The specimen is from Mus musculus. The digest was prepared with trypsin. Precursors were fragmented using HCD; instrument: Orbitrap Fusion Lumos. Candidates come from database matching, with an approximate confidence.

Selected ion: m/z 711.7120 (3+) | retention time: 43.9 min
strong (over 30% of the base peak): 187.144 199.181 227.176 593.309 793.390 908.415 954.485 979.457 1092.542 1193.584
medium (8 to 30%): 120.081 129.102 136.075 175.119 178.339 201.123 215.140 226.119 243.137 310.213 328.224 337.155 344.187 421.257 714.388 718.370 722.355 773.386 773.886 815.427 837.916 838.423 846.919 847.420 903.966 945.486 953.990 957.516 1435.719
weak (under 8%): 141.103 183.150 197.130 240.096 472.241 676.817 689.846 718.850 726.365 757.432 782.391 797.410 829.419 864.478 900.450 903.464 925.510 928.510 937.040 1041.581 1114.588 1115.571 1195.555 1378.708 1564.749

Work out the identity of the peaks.
175.12 y1, 421.26 y3, 593.31 y5, 722.36 y6, 793.39 y7, 908.42 y8, 979.46 y9, 1092.54 y10, 1193.58 y11, 1378.71 y12, 689.85 y12++, 1435.72 y13, 718.37 y13++, 782.39 y14++, 846.92 y15++, 903.46 y16++, 953.99 y17++, 227.18 b2, 328.22 b3, 1041.58 b9, 773.39 y14-H2O++, 773.89 y14-NH3++, 837.92 y15-H2O++, 945.49 y17-NH3++, 310.21 b3-H2O, 199.18 a2, 187.14 int(IT-CO), 197.13 int(IT-H2O), 215.14 int(IT), 243.14 int(LE), 472.24 int(TLEQ), 120.08 imm. F, 838.42 y15-H2O++ isotope, 847.42 y15++ isotope, 903.97 y16++ isotope, 954.49 y17++ isotope

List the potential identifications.
LITLEQGK[+57.0215]TLADAEGDVFR
Conf.: 90%

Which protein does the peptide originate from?
Methylmalonate-semialdehyde/malonate-semialdehyde dehydrogenase [acylating], mitochondrial (Aldh6a1, Q9EQ20), residues 122 to 140.

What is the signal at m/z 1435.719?
The m/z 1435.719 peak is y13, meaning the last 13 residues (GKTLADAEGDVFR), charge 1+.

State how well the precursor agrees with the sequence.
theoretical_mz=711.7111; error=+1.3 ppm.

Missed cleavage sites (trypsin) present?
None.